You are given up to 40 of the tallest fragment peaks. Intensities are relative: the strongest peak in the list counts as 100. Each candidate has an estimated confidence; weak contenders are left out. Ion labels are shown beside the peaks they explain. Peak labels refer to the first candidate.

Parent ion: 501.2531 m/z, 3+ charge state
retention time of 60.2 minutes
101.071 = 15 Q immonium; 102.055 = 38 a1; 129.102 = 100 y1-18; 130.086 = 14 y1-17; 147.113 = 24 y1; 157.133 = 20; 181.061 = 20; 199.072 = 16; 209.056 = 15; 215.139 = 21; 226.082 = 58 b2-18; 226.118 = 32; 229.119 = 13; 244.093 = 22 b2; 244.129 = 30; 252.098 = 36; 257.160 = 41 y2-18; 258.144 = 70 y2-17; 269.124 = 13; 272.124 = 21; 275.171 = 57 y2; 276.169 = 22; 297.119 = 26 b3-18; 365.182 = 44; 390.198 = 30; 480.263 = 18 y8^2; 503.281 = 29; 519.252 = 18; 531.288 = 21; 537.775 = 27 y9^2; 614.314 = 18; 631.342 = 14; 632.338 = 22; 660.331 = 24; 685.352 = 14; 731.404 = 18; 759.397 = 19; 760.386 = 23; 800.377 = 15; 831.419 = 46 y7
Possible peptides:
* ENALDKGEQLEQK, probability 99%
Modified residues: none
Elemental formula: C62H104N18O25
Theoretical neutral mass: 1500.7420 Da
Error: -3.0 ppm
Explained intensity: 49%
Protein: Tropomyosin (DPMN_114642, A0A9D4QRY0)
Residues whose order the peaks leave open: E1-N2, A3-L4, G7-E11

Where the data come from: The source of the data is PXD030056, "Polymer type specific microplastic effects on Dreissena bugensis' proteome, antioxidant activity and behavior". Biological source: Dreissena rostriformis bugensis. Enzymatic digestion was performed using trypsin. Run on Q Exactive HF-X.